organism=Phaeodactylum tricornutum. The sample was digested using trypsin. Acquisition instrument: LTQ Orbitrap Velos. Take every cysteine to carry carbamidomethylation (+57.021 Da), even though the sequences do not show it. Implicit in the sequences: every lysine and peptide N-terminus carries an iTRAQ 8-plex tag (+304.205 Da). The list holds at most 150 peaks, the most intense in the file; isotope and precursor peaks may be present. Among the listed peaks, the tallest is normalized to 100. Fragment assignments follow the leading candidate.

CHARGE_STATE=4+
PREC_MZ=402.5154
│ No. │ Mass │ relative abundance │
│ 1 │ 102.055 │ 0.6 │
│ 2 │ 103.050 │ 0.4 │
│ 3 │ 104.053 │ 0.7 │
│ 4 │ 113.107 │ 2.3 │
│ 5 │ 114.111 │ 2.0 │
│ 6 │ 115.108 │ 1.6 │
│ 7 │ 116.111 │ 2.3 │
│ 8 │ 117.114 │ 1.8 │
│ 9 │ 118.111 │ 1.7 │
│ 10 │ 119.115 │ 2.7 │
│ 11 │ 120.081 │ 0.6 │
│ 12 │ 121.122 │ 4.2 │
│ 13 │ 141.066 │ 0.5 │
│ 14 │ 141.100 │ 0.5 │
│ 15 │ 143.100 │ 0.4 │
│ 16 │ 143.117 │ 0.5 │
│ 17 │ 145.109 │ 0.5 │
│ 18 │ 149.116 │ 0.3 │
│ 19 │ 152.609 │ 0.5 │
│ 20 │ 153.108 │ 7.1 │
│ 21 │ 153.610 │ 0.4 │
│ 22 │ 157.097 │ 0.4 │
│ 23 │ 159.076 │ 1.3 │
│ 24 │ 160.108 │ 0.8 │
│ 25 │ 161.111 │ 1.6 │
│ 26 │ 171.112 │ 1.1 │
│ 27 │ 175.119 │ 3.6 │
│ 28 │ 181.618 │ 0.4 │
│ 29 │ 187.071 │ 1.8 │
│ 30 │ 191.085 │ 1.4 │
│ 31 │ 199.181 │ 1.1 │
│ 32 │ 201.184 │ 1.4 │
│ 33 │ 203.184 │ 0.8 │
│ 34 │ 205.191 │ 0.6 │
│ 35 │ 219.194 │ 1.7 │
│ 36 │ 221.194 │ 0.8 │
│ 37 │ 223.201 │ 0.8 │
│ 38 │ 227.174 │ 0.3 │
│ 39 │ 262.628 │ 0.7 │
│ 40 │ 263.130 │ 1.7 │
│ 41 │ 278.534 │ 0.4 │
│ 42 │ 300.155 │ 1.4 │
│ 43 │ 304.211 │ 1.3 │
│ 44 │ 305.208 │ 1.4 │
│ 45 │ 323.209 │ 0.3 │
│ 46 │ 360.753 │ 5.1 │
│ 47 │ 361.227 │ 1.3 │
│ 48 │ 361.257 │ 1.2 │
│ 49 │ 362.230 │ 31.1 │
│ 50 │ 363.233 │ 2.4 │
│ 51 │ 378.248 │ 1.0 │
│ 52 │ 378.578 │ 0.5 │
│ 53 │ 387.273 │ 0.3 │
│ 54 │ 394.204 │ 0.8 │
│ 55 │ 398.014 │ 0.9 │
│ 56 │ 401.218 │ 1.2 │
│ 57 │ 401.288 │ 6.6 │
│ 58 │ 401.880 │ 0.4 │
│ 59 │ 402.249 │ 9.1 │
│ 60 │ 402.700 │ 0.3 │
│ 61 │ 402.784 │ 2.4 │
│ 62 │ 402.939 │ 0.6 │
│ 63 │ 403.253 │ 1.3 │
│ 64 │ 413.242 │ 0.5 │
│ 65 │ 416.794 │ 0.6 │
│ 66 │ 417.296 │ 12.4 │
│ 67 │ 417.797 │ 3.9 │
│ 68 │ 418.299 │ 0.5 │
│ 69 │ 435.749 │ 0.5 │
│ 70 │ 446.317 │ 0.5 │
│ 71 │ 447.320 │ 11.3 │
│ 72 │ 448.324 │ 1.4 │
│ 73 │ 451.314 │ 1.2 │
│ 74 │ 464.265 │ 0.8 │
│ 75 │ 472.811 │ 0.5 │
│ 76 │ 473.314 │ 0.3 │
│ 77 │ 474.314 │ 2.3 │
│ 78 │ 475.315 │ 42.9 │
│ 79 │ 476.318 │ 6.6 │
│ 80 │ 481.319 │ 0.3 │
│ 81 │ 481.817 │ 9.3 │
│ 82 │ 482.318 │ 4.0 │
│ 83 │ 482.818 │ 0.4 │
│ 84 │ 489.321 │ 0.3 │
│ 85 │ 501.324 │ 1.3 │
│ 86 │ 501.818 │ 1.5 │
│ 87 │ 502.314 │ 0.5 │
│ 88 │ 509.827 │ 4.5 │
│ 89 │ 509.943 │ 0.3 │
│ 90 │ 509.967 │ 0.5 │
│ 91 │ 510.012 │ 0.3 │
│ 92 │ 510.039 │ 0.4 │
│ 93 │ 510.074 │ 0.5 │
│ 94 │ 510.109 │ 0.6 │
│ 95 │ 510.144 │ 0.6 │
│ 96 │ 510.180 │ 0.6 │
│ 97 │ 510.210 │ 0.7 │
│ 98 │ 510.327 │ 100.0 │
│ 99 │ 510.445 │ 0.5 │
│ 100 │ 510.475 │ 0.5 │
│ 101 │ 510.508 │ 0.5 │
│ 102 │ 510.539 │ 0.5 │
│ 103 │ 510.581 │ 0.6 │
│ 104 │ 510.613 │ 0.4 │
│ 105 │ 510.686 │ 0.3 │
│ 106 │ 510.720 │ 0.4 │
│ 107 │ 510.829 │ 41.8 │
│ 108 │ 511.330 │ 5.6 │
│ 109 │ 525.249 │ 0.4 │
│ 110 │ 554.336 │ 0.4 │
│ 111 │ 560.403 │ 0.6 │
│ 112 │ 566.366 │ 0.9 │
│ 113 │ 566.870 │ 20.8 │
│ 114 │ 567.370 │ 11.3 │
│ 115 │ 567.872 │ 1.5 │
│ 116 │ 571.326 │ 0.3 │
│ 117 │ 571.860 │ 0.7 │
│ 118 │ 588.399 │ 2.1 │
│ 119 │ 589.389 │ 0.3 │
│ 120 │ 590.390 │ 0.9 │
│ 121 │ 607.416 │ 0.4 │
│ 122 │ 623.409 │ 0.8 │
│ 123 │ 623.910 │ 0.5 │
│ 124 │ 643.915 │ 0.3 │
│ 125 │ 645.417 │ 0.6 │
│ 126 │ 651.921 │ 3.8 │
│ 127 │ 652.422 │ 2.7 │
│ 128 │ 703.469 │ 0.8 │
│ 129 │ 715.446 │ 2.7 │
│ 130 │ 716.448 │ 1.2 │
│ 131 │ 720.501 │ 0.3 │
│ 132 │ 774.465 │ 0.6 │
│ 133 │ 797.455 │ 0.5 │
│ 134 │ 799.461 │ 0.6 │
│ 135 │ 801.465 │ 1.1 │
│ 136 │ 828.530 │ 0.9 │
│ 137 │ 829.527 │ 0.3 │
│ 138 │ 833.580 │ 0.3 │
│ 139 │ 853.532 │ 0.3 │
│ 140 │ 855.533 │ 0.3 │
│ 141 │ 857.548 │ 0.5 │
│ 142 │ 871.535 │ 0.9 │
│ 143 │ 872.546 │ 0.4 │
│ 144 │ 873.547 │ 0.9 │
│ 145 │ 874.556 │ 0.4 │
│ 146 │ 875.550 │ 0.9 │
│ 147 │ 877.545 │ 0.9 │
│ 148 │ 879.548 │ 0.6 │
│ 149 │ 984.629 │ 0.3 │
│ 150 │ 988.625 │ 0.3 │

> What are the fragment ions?
510.327 → y6^2
475.315 → b2
362.230 → b1
566.870 → y7^2
417.296 → y4^2
447.320 → a2
567.370 → y7^2+i
481.817 → y5^2
476.318 → b2+i
360.753 → y3^2
121.122 → tag reporter
482.318 → y5^2+i
417.797 → y4^2+i
175.119 → y1
119.115 → tag reporter
363.233 → b1+i
113.107 → tag reporter
116.111 → tag reporter
588.399 → b3
114.111 → tag reporter
117.114 → tag reporter
187.071 → GE internal
118.111 → tag reporter
115.108 → tag reporter
567.872 → y7^2+2i
501.818 → y6-NH3^2
448.324 → a2+i
300.155 → IGE internal
159.076 → GE-CO internal
501.324 → y6-H2O^2
304.211 → y2^2
361.257 → y3^2+i
171.112 → IG internal
199.181 → LI-CO internal
378.248 → y7^3
590.390 → y2-NH3
398.014 → p-H2O^4
703.469 → y3-NH3
623.409 → y8^2
645.417 → b4
560.403 → a3
774.465 → b5
102.055 → Imm-E
418.299 → y4^2+2i
623.910 → y8^2+i
472.811 → y5-H2O^2
143.117 → IG-CO internal
278.534 → y4^3
607.416 → y2
482.818 → y5^2+2i
833.580 → y4
473.314 → y5-H2O^2+i
720.501 → y3
227.174 → LI internal

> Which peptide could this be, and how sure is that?
GLIGEIIKR (prob. 0.99)

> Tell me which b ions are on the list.
b1, b2, b3, b4 and b5.

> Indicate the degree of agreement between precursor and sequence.
The calculated m/z is 402.5171, so the error is -4.1 ppm.

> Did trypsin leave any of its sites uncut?
Total missed: 1 (after K8).

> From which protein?
Nucleoside diphosphate kinase (NDK2, B7G2S9), residues 16 to 24.